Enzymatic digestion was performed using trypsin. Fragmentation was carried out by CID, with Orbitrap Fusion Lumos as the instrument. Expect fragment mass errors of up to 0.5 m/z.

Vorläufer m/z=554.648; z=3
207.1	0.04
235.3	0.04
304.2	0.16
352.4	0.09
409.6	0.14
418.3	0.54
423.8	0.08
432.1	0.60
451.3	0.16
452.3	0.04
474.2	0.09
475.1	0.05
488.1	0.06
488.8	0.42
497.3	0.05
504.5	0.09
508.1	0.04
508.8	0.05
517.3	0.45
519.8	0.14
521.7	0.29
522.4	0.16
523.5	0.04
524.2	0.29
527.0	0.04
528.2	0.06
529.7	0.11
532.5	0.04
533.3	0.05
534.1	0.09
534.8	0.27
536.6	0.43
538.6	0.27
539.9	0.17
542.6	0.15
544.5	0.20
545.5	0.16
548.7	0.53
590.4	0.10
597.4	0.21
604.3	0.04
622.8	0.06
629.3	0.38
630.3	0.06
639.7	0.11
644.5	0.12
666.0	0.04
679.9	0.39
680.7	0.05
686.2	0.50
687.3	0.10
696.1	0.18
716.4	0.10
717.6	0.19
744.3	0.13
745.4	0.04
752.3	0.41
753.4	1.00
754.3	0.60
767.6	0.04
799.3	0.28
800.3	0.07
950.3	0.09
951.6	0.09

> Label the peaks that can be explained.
{"y2": 304.2, "b1": 418.3, "b5²⁺": 432.1, "b6²⁺": 488.8, "b2-H2O": 497.3, "y9²⁺ or b7²⁺": 517.3, "p-H2O³⁺": 548.7, "y11²⁺": 622.8, "y5 or b3": 629.3, "b10²⁺": 679.9, "y6": 686.2, "y6 iso1": 687.3, "b11²⁺": 744.3, "y7": 799.3, "y7 iso1": 800.3}

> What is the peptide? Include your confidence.
[+304.2071]-IPNPHLGPVEER (confident)

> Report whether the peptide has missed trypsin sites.
Missed sites: 0.